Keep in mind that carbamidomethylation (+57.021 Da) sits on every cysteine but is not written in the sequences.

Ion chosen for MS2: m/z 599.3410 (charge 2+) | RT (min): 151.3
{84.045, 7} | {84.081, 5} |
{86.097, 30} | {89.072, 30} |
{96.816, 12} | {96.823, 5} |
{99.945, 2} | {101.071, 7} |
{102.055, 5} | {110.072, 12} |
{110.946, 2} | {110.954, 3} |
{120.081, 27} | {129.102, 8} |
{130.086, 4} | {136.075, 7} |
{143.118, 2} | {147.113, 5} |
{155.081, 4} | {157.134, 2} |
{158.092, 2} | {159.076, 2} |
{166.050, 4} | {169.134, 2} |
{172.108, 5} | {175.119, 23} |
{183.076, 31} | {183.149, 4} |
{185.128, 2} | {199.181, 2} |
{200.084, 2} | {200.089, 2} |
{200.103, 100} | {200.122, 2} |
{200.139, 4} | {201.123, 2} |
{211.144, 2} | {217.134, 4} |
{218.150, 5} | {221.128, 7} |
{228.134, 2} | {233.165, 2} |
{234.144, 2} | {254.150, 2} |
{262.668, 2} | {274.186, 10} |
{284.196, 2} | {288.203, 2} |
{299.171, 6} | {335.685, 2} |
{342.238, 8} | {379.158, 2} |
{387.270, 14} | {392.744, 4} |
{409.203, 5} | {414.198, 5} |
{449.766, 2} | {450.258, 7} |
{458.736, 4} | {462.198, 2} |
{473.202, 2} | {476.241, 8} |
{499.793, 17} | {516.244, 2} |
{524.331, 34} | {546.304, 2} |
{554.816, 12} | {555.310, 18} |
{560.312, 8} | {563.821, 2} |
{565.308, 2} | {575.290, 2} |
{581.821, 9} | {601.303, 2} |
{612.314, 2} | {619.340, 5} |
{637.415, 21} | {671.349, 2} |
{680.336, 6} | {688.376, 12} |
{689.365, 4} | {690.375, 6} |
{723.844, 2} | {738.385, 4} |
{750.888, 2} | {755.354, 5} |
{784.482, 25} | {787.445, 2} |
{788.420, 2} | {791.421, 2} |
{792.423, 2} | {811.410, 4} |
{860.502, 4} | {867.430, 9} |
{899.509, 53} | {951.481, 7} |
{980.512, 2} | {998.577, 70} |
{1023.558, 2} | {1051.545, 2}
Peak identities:
175.12  y1
274.19  y2
387.27  y3
524.33  y4
637.42  y5
784.48  y6
392.74  y6++
899.51  y7
450.26  y7++
998.58  y8
499.79  y8++
563.82  y9++
200.10  b2
299.17  b3
414.20  b4
811.41  b7
1023.56  b9
158.09  y1-NH3
554.82  y9-H2O++
555.31  y9-NH3++
183.08  b2-NH3
172.11  a2
200.14  internal QV-CO
228.13  internal QV
84.05  imm. Q-NH3
86.10  imm. L/I
101.07  imm. Q
110.07  imm. H
120.08  imm. F
Top hit: AQVDFIHLVR
Reliability: 0.99
Mods: none
Monoisotopic mass: 1196.6666 Da
Share of listed intensity explained: 66%
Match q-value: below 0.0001
Residues the ladder does not order: none

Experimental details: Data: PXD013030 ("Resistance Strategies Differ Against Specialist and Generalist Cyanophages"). The peptides result from digestion with trypsin. The measurements used Q Exactive as the mass spectrometer and HCD for fragmentation.